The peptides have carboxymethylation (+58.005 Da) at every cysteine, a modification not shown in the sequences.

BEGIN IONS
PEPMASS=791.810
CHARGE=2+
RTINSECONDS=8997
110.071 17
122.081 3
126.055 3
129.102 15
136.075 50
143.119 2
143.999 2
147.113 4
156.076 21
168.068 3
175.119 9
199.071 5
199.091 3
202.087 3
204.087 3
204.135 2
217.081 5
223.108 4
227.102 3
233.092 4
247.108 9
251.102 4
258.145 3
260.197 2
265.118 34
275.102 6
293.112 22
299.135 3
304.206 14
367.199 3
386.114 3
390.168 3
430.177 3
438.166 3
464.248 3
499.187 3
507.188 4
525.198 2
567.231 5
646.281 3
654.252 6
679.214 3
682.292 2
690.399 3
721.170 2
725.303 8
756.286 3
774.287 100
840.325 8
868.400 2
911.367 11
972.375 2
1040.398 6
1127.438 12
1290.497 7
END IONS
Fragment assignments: y1 +H = 156.076 | y3 +CI = 430.177 | y4 +H = 567.231 | y6 +AS = 725.303 | y7 +D = 840.325 | y8 +A = 911.367 | y9 +E = 1040.398 | y10 +S = 1127.438 | y11 +Y = 1290.497 | b2 +EY = 293.112 | b2-H2O = 275.102 | b3-H2O = 438.166 | b4-H2O = 525.198 | a2 = 265.118 | internal SE-H2O = 199.071 | internal SE = 217.081 | internal YS-CO = 223.108 | internal YS-H2O = 233.092 | internal YS = 251.102 | internal SHC = 386.114 | imm(H) = 110.071 | imm(Y) = 136.075
Peptide: EYYSEADASHCIH, probability 0.99
Formula: C67H91N17O26S
Intensity explained: 51%
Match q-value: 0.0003
Observed mass: 1581.605 Da
Termini: one end was not made by the enzyme

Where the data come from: Organisms in this study: Callithrix jacchus and Mus musculus. The sample: health: normal; time: adult; extract: postsynaptic density fraction. The peptides come from proteins digested with trypsin. Precursors were fragmented using HCD; instrument: Q Exactive HF-X.